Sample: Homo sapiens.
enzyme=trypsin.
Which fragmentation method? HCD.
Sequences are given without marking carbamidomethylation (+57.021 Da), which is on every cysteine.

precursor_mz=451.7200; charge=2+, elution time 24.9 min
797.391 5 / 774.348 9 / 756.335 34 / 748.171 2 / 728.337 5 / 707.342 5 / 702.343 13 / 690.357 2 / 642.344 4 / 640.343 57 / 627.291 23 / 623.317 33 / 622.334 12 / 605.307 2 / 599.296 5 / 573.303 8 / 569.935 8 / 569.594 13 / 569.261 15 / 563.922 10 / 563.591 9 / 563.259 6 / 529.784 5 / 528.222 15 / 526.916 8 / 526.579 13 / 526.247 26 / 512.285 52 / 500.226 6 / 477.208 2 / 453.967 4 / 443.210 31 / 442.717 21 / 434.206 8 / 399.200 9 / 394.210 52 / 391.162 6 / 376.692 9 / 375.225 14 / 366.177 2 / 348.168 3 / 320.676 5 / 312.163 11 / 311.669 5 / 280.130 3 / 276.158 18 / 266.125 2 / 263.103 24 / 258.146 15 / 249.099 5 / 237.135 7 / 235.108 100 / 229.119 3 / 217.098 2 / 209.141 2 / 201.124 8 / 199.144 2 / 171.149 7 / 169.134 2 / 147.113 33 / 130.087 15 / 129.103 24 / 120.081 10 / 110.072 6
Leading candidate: DFQHVEK 90%
Mods: none
Mass error: -4.4 ppm
Intensity explained: 75%
Protein match: Signal-transducing adaptor protein 2 (STAP2, Q9UGK3)
Location: 56-62
Species: Homo sapiens
Observed mass: 901.425 Da
What each peak is: 110.072: imm(H) | 120.081: imm(F) | 129.103: y1-H2O | 130.087: y1-NH3 | 147.113: y1 | 201.124: int(VE-CO) | 209.141: int(HV-CO) | 229.119: int(VE) | 235.108: a2 | 237.135: int(HV) | 258.146: y2-H2O | 263.103: b2 | 266.125: int(QH) | 276.158: y2 | 311.669: y5-H2O²⁺ | 312.163: y5-NH3²⁺ | 320.676: y5²⁺ | 348.168: int(HVE-H2O) | 366.177: int(HVE) | 375.225: y3 | 391.162: b3 | 394.210: y6²⁺ | 442.717: precursor-H2O²⁺ | 443.210: precursor-NH3²⁺ | 500.226: a4 | 512.285: y4 | 528.222: b4 | 599.296: a5 | 622.334: y5-H2O | 623.317: y5-NH3 | 627.291: b5 | 640.343: y5 | 728.337: a6 | 756.335: b6